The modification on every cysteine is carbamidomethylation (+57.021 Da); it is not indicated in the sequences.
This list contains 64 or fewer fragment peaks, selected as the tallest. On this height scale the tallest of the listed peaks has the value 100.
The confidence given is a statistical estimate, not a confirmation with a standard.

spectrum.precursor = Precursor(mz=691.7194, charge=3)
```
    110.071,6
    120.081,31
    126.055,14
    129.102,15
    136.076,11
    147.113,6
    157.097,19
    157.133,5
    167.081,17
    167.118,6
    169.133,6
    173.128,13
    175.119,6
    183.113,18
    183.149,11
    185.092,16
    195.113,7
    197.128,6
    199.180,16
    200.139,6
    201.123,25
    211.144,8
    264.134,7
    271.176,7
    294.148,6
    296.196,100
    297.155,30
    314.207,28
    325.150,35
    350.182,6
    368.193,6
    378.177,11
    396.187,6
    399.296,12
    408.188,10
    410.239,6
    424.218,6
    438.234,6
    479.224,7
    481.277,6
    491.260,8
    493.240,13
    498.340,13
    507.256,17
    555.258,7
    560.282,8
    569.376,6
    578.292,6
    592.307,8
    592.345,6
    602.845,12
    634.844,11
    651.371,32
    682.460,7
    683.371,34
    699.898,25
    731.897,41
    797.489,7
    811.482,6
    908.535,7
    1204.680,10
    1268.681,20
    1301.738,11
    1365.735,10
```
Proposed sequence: LSLIPSPPPGPLHLVFNM(ox)K - fairly high
Monoisotopic mass: 2072.1493 Da
Backbone bonds with an ion: 9 of 18
Protein's organism: Homo sapiens
Order not shown by the fragments: L1-S2, I4-S6, P9-V15
Peak identities: 296.196 = b_3-H2O | 731.897 = y_13++ | 683.371 = y_12++ | 651.371 = y_12-CH4SO++ | 120.081 = imm F | 314.207 = b_3 | 201.123 = b_2 | 699.898 = y_13-CH4SO++ | 1268.681 = y_11 | 157.097 = PS-CO internal | 183.113 = b_2-H2O | 167.081 = PS-H2O internal | 185.092 = PS internal | 129.102 = y_1-H2O | 173.128 = a_2 | 602.845 = y_11-CH4SO++ | 1301.738 = y_12-CH4SO | 183.149 = IP-CO internal | 634.844 = y_11++ | 1365.735 = y_12 | 408.188 = y_3 | 1204.680 = y_11-CH4SO | 211.144 = IP internal | 491.260 = y_4-CH4SO | 555.258 = y_4 | 195.113 = PP internal | 147.113 = y_1 | 294.148 = y_2 | 167.118 = PP-CO internal | 110.071 = imm H

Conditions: Sample from Homo sapiens. Conditions of this sample: material: T lymphocyte nuclei; silac mix: resting vs IL-2 stimulated 5 min. The proteins had been digested by trypsin. Fragment ions were generated by HCD.